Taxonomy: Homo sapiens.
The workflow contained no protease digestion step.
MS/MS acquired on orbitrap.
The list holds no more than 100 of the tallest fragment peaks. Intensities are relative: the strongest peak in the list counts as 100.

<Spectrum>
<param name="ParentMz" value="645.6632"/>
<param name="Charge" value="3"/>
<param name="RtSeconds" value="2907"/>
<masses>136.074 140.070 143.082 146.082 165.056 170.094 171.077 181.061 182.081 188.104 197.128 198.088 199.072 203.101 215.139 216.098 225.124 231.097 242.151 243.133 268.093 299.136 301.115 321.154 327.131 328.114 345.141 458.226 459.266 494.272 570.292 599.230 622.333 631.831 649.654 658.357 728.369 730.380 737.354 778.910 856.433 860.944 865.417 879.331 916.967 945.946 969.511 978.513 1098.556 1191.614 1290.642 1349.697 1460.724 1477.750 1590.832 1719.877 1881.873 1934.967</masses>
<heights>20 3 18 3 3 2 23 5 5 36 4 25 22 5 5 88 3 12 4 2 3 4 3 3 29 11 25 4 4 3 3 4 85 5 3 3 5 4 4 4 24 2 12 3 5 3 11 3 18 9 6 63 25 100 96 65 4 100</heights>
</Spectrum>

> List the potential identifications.
- NTEIQSAGRIQDQGVRY | 99%

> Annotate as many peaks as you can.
{"136.074": "imm. Y", "182.081": "y1", "188.104": "a2", "198.088": "b2-18", "199.072": "b2-17", "203.101": "int(TE-28)", "215.139": "int(EI-28)", "216.098": "b2", "225.124": "int(EI-18)", "231.097": "int(TE)", "242.151": "int(IQ)", "243.133": "int(EI)", "301.115": "int(DQG)", "321.154": "y2-17", "327.131": "b3-18", "328.114": "b3-17", "345.141": "b3", "458.226": "b4", "494.272": "y4", "622.333": "y5", "631.831": "y11^2+", "730.380": "y13-18^2+", "737.354": "y6", "865.417": "y7", "978.513": "y8", "1191.614": "y10", "1349.697": "y12", "1460.724": "y13-17", "1477.750": "y13", "1590.832": "y14", "1719.877": "y15", "1934.967": "p"}

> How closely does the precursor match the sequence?
The computed m/z is 645.6608; the error is therefore +3.7 ppm.

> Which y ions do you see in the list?
y1, y4, y5, y6, y7, y8, y10, y11, y12, y13, y14 and y15.